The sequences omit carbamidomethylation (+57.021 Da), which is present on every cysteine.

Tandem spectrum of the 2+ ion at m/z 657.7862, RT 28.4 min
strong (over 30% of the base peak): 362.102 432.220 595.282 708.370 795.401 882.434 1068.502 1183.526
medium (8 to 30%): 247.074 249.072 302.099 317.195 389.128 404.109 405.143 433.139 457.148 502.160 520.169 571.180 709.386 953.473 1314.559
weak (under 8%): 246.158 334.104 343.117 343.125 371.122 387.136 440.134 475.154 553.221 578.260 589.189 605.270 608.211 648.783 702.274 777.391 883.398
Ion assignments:
m/z 246.158: y2
m/z 247.074: b2
m/z 302.099: int. DDA
m/z 317.195: y3
m/z 334.104: a3
m/z 362.102: b3
m/z 389.128: int. DDAS
m/z 405.143: a4
m/z 432.220: y4
m/z 433.139: b4
m/z 502.160: b5-H2O
m/z 520.169: b5
m/z 578.260: y5-NH3
m/z 589.189: b6-H2O
m/z 595.282: y5
m/z 648.783: prec-H2O²⁺
m/z 702.274: b7-H2O
m/z 708.370: y6
m/z 777.391: y7-H2O
m/z 795.401: y7
m/z 882.434: y8
m/z 953.473: y9
m/z 1068.502: y10
m/z 1183.526: y11
m/z 1314.559: prec
Leading candidate: MDDASSLYDAAR (0.99)
PTMs: none
Calculated monoisotopic mass: 1313.5558 Da
Share of listed intensity explained: 88%
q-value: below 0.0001
From protein: cysteine synthase (CCNA_03740, A0A0H3CE62)
Observed mass: 1313.558 Da
Stretches of unproven order: A11-R12

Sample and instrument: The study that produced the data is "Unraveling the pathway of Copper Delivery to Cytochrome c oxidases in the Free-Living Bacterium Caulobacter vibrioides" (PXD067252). The origin of the sample is Caulobacter vibrioides NA1000. Sample conditions: strain: NA1000; material: whole cells. The digesting enzyme was trypsin. Acquisition instrument: timsTOF Pro.